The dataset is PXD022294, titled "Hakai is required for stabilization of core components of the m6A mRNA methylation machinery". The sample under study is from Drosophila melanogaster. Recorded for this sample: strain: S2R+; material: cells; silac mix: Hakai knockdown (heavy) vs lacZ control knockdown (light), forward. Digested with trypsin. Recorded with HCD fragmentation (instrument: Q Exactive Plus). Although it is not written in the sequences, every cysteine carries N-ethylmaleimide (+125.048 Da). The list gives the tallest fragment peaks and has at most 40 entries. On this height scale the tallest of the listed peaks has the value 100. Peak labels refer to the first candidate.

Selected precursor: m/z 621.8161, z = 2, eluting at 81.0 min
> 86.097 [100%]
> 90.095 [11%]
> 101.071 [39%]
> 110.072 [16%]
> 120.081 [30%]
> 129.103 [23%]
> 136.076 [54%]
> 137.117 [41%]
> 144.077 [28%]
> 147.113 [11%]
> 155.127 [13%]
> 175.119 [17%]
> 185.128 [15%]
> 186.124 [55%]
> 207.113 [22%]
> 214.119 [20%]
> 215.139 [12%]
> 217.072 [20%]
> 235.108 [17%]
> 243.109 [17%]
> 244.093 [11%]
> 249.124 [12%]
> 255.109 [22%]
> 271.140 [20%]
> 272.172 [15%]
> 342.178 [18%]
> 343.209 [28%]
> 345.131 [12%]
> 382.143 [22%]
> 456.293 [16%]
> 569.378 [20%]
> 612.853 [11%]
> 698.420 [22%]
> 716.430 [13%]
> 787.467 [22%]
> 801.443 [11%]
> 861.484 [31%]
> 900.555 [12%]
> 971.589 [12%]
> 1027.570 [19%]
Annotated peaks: 175.119 (y1) | 272.172 (y2) | 343.209 (y3) | 456.293 (y4) | 569.378 (y5) | 698.420 (y6) | 861.484 (y7) | 235.108 (b2) | 382.143 (b3) | 207.113 (a2) | 185.128 (IA internal) | 86.097 (Imm-L/I) | 136.076 (Imm-Y)
Call: YAM[+15.9949]YELIAPR
Confidence in the match: firm, 99%
Precursor error: +5.0 ppm
Bonds covered: 8 of 9
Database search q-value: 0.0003
Protein: E2 ubiquitin-conjugating enzyme (morgue, Q9Y165)
Position in protein: 482-491
Precursor neutral mass: 1241.618 Da
Further peaks fit a co-eluting peptide: AAQALAINISAAK (2+), giving 147.113 (y1) | 271.140 (b3) | 342.178 (b4) | 716.430 (y7) | 787.467 (y8) | 900.555 (y9) | 971.589 (y10)